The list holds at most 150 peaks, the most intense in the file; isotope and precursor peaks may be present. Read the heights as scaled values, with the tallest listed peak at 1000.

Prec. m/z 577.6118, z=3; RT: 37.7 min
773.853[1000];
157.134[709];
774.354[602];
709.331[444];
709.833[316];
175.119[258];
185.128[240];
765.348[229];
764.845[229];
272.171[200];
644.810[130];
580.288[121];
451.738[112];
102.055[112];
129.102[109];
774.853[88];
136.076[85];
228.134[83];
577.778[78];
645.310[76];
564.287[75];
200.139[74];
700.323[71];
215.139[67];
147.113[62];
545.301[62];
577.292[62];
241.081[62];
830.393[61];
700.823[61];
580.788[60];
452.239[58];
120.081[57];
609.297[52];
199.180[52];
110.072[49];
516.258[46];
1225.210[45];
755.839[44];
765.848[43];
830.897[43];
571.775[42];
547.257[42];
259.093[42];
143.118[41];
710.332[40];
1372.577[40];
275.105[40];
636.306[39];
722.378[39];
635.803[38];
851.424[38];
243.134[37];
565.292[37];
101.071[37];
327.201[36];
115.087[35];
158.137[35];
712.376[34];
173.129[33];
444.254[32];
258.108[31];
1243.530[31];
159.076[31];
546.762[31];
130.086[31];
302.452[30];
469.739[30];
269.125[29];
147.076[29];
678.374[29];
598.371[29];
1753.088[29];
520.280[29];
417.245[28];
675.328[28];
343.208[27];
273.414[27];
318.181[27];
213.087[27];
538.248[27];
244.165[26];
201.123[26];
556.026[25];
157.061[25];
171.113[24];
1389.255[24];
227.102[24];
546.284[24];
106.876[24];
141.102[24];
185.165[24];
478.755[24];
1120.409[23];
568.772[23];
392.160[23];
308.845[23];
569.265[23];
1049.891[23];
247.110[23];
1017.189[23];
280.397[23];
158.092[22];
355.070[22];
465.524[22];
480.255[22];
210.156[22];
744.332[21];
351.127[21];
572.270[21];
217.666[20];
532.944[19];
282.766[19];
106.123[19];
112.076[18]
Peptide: ALEEEQEAREELER (near certain)
Precursor error: +1.0 ppm
Bonds covered: 11 of 13
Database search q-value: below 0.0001
Stretches of unproven order: A8-R9, L12-E13
Annotated peaks: y1+ (175.12) | y3+ (417.25) | y4+ (546.28) | y5+ (675.33) | y7++ (451.74) | y8++ (516.26) | y9++ (580.29) | y10++ (644.81) | y11++ (709.33) | y12++ (773.85) | y13++ (830.39) | b2+ (185.13) | y1-NH3+ (158.09) | y9-NH3++ (571.78) | y10-H2O++ (635.80) | y12-H2O++ (764.85) | a2+ (157.13) | internal LE-CO (215.14) | internal EE-H2O (241.08) | internal LE (243.13) | internal EQ (258.11) | internal EE (259.09) | imm Q (101.07) | imm E (102.06) | a2+ isotope (158.14) | y7++ isotope (452.24) | y9++ isotope (580.79) | y10-H2O++ isotope (636.31) | y10++ isotope (645.31) | y11++ isotope (709.83) | y11++ 2nd isotope (710.33) | y12-H2O++ isotope (765.35) | y12-H2O++ 2nd isotope (765.85) | y12++ isotope (774.35) | y12++ 2nd isotope (774.85) | y13++ isotope (830.90)

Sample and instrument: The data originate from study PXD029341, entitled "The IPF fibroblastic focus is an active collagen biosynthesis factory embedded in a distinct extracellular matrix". Taxon: Homo sapiens. Sample conditions: material: lung tissue, laser capture microdissected; clinical group: non-fibrotic control. Protease for the digest: trypsin. Note that the data were acquired on Q Exactive HF with HCD fragmentation.